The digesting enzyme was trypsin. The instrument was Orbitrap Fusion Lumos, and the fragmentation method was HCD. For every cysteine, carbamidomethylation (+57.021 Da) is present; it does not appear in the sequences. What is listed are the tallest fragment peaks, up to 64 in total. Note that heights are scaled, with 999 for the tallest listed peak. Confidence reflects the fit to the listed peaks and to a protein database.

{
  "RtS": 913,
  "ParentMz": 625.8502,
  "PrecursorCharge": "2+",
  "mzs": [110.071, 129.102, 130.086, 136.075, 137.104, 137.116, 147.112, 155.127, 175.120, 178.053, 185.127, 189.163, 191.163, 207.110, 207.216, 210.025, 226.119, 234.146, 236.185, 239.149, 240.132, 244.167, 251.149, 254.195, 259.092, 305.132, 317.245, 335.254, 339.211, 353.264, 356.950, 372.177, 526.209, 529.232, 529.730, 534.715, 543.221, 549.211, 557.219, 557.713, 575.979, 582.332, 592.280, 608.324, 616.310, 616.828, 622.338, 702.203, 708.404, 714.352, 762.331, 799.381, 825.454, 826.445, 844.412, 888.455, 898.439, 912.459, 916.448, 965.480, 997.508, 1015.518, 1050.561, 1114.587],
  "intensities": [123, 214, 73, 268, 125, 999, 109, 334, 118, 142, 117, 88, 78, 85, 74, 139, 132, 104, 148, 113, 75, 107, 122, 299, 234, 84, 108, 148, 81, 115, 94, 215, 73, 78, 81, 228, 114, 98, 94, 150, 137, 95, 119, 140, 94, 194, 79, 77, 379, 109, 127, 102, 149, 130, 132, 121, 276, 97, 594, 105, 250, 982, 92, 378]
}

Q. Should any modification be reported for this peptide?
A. Yes, a heavy SILAC label on K1 and a heavy SILAC label on K11.

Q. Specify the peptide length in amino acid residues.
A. The peptide is 11 residues long.

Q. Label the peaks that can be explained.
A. 155.13 (y1), 254.20 (y2), 353.26 (y3), 916.45 (y8), 1015.52 (y9), 1114.59 (y10), 236.19 (b2), 335.25 (b3), 898.44 (b8), 997.51 (b9), 137.12 (y1-H2O), 317.25 (b3-H2O)

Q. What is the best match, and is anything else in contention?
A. K[+8.0142]VVGCSCVVVK[+8.0142] - near certain

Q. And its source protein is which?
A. Small ribosomal subunit protein eS12 (RPS12, P25398), residues 102 to 112.

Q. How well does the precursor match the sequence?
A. By calculation the m/z is 625.8502, which means an error of +0.1 ppm.

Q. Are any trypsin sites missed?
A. No, none.

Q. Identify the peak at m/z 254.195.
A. m/z 254.195 is labelled y2, which refers to the last 2 residues (VK), charge 1+.